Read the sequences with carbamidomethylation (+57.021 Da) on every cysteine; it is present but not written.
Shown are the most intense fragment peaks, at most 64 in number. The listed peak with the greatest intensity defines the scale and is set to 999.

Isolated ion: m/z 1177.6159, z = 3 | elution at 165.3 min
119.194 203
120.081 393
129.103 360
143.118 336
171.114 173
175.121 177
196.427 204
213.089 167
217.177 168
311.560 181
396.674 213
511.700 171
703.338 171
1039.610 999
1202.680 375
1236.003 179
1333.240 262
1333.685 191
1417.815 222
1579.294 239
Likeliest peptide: AVGFGGDFDGVPRVPEGLEDVSKYPDLIAELLR, probability 0.60
Neutral mass: 3529.826 Da
Labelled peaks: 120.081: imm. F, 143.118: a2+, 171.114: b2+, 175.121: y1+, 213.089: int. PD, 1039.610: y9+, 1202.680: y10+, 1333.240: y24++, 1417.815: y12+

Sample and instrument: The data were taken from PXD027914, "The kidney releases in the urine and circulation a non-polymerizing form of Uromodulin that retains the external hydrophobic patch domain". The sample is from Homo sapiens. Experimental condition: material: urine; method: Orbitrap Exploris 480, FAIMS 3 compensation voltages, 180 min gradient. Protease: trypsin. The data were collected using HCD fragmentation.